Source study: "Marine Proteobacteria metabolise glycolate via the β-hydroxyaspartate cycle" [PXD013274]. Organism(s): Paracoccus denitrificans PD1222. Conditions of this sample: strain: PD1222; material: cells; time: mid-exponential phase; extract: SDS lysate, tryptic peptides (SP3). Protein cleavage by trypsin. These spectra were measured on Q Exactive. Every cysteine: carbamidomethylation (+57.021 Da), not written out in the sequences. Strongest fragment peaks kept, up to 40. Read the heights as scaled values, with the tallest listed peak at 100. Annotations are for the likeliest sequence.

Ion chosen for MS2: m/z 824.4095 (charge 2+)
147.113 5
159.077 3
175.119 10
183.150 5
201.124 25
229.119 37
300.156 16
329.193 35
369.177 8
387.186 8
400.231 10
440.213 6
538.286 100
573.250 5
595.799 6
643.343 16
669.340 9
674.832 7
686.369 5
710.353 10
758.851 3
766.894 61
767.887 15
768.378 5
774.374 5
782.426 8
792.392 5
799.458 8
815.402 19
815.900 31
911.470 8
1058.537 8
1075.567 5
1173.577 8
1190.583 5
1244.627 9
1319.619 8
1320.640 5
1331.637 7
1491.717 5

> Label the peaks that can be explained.
int(AS) at 159.077; y1 at 175.119; a2 at 201.124; b2 at 229.119; b3 at 300.156; y3 at 329.193; b4-H2O at 369.177; b4 at 387.186; y7^2 at 400.231; b5-H2O at 440.213; y9^2 at 538.286; b6 at 573.250; y10^2 at 595.799; y6-NH3 at 669.340; y12^2 at 674.832; y6 at 686.369; y13^2 at 710.353; y14^2 at 766.894; y7-NH3 at 782.426; y7 at 799.458; precursor-H2O^2 at 815.402; precursor-NH3^2 at 815.900; y8-NH3 at 911.470; y9-NH3 at 1058.537; y9 at 1075.567; y10-NH3 at 1173.577; y10 at 1190.583; b12 at 1319.619; y12-NH3 at 1331.637

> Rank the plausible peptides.
DLASADFELSNRPGR (prob. 99%)

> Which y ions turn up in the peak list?
y1, y3, y6, y7, y9, y10, y12, y13 and y14.

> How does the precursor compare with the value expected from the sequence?
Calculated m/z 824.4079 implies an error of +1.9 ppm.

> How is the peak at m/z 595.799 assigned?
The ion observed at m/z 595.799 is y10^2. It represents the last 10 residues (DFELSNRPGR), charge 2+.

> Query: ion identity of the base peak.
m/z 538.286 is identified as y9^2, representing the last 9 residues (FELSNRPGR), charge 2+.